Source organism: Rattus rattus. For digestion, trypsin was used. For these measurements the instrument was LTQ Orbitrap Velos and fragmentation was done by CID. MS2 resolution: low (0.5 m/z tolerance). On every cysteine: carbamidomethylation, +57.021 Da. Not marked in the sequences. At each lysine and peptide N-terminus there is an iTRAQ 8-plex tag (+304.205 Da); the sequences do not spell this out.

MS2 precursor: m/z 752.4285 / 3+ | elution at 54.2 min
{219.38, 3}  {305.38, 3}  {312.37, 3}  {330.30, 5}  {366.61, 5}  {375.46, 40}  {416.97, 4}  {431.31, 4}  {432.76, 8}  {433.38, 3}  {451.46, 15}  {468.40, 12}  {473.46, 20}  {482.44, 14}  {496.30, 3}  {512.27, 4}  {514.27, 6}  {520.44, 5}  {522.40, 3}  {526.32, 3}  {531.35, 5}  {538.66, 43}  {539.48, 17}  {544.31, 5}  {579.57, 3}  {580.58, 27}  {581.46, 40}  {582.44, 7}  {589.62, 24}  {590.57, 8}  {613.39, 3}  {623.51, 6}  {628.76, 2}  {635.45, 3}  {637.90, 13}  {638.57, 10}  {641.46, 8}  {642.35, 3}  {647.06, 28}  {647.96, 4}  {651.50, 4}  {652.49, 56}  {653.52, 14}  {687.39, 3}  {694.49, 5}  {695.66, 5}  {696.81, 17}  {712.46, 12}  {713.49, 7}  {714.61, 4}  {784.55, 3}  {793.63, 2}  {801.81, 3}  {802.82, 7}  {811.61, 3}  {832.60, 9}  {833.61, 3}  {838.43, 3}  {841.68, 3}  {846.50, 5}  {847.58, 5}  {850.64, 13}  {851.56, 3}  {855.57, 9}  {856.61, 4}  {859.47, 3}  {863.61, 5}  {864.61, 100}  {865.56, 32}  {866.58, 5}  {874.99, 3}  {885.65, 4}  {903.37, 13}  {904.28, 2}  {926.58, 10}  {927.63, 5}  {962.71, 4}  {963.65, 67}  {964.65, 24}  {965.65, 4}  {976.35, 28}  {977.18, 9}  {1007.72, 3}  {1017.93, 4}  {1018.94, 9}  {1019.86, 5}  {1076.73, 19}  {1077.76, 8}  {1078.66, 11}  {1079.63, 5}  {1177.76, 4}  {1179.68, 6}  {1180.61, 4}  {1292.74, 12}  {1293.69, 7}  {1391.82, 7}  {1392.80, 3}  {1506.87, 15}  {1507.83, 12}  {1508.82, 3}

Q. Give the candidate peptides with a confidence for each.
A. YIAPTILTDVDPNSK
Est. probability: 99%
Other contenders: nothing close

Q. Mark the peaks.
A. 375.46 (y4^2 or b4^2); 432.76 (y5^2); 451.46 (y1); 468.40 (b1); 482.44 (y6^2 or b6^2); 520.44 (y2-18); 538.66 (b7^2 or y2); 580.58 (b8-18^2); 581.46 (b2); 582.44 (b2 iso1); 589.62 (b8^2); 637.90 (y9-18^2 or b9-18^2); 647.06 (y9^2 or b9^2); 652.49 (y3 or b3); 696.81 (b10^2); 832.60 (b5-18); 833.61 (b5-18 iso1); 850.64 (b5); 851.56 (b5 iso1); 864.61 (y5); 865.56 (y5 iso1); 903.37 (b14^2); 963.65 (y6 or b6); 1076.73 (b7); 1077.76 (b7 iso1); 1078.66 (y7); 1079.63 (y7 iso1); 1177.76 (b8); 1179.68 (y8); 1180.61 (y8 iso1); 1292.74 (y9 or b9); 1391.82 (b10); 1392.80 (b10 iso1); 1506.87 (y11 or b11)

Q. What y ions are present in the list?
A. y1, y5, y7 and y8.

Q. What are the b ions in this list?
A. b1, b2, b5, b7, b8, b10 and b14.